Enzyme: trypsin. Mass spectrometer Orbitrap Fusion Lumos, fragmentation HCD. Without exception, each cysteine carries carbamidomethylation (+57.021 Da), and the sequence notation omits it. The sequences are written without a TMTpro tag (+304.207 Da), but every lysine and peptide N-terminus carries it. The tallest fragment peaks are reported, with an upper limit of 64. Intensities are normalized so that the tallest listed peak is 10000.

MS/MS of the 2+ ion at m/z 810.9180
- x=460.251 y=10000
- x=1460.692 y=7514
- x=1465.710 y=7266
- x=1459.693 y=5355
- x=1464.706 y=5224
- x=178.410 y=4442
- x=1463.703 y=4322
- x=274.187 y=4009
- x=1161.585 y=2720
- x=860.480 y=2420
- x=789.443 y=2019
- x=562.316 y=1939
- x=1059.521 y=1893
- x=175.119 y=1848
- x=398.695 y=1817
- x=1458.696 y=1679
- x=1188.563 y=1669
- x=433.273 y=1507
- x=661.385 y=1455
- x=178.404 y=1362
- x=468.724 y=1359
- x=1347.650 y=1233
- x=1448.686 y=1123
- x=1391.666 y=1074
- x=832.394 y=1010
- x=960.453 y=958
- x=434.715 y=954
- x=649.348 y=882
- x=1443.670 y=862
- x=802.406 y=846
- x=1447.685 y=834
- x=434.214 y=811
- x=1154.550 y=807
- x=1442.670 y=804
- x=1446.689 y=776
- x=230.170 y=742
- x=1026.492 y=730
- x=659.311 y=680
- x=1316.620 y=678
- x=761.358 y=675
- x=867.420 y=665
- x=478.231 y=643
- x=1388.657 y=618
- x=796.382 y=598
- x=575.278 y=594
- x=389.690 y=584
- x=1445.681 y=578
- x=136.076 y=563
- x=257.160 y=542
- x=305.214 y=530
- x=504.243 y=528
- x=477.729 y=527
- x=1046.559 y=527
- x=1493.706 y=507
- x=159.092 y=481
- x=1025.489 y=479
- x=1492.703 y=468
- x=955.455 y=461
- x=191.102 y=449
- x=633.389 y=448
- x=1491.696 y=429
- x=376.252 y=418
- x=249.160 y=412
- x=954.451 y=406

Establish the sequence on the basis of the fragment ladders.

The neutral mass of the precursor (m/z 810.9180, 2+) is 1619.821 Da.

Stepping through the y ions from the C-terminus, beginning from water plus a proton (19.018):
y1 175.119: +156.101 = R
y2 274.187: +99.068 = V
y ion 460.251: +186.064 = perhaps W, or A + D, or E + G (order unknown)
y ion 575.278: +115.027 = D
y ion 761.358: +186.080 = W
y ion 832.394: +71.036 = A
y ion 960.453: +128.059 = Q
y ion 1059.521: +99.068 = V
y ion 1188.563: +129.042 = E
Spacing between the final y ion and MH+: 432.27 = Q with the terminal +304.21

b series, N-terminal end first, starting from the mass of a proton (1.007):
b1 433.273: +432.266 = Q with the terminal +304.21
b2 562.316: +129.043 = E
b3 661.385: +99.069 = V
b4 789.443: +128.058 = Q
b5 860.480: +71.037 = A
b6 1046.559: +186.079 = W
b7 1161.585: +115.026 = D
b ion 1347.650: +186.065 = perhaps W, or A + D, or E + G (order unknown)
Interval from the last b ion to the full peptide (MH+ less H2O): 255.17 = perhaps R + V (order unknown)

These singly charged ions give only part of the sequence: QEVQAWD[186.065]VR.

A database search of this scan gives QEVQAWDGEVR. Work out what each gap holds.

GE weighs 186.064, for the gap of 186.065.
The whole peptide comes to 1619.823 Da, against 1619.821 measured.

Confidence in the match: 99%
Labelled peaks: 159.092 (immonium W), 175.119 (y1), 257.160 (y2-NH3), 274.187 (y2), 305.214 (tag ion), 433.273 (b1), 460.251 (y4), 562.316 (b2), 575.278 (y5), 633.389 (a3), 661.385 (b3), 761.358 (y6), 789.443 (b4), 802.406 (p-NH3^2), 832.394 (y7), 860.480 (b5), 960.453 (y8), 1046.559 (b6), 1059.521 (y9), 1161.585 (b7), 1188.563 (y10), 1347.650 (b9)